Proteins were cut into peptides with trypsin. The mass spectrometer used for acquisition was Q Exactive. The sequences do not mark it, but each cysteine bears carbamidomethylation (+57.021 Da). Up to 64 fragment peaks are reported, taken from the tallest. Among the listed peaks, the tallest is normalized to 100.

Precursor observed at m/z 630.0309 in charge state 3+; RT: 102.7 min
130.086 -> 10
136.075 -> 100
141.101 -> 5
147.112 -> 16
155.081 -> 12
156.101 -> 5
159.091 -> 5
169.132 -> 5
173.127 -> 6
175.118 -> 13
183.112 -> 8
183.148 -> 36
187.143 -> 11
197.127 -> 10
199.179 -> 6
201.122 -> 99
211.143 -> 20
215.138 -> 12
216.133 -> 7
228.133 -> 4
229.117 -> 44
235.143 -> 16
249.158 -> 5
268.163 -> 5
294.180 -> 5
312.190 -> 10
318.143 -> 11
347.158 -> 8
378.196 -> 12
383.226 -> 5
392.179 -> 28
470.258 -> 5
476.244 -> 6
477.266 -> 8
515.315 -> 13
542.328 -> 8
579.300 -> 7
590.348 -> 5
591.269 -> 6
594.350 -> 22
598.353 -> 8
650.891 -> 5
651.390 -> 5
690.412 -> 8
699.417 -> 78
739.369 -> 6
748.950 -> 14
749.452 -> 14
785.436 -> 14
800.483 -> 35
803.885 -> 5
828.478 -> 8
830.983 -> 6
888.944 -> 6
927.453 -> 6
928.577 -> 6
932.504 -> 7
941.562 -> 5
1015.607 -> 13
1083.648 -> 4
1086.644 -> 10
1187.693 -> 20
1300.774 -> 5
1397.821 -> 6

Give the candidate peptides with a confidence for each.
#1 DLYVPITASKPIIVGSSK [99%]

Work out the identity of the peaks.
147.112	y(1) +K
378.196	y(4) +GSS
477.266	y(5) +V
590.348	y(6) +I
800.483	y(8) +PI
928.577	y(9) +K
1015.607	y(10) +S
1086.644	y(11) +A
1187.693	y(12) +T
594.350	y(12)^2+
1300.774	y(13) +I
650.891	y(13)^2+
1397.821	y(14) +P
699.417	y(14)^2+
748.950	y(15)^2+ +V
229.117	b(2) +DL
392.179	b(3) +Y
130.086	y(1)-NH3
216.133	y(2)-H2O
690.412	y(14)-H2O^2+
201.122	a(2)
169.132	internal-VP-CO
183.148	internal-PI-CO
187.143	internal-IT-CO
197.127	internal-VP
211.143	internal-PI
215.138	internal-IT
294.180	internal-PIT-H2O
312.190	internal-PIT
383.226	internal-PITA
470.258	internal-PITAS
598.353	internal-PITASK
136.075	immonium Y
651.390	y(13)^2+ M+1
749.452	y(15)^2+ M+1

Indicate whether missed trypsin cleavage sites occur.
Count: 0.

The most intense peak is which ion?
m/z 136.075: immonium Y, the immonium ion of tyrosine.

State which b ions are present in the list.
b2 and b3.

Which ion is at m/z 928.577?
m/z: 928.577 | Ion: y(9) | Description: the last 9 residues (KPIIVGSSK), charge 1+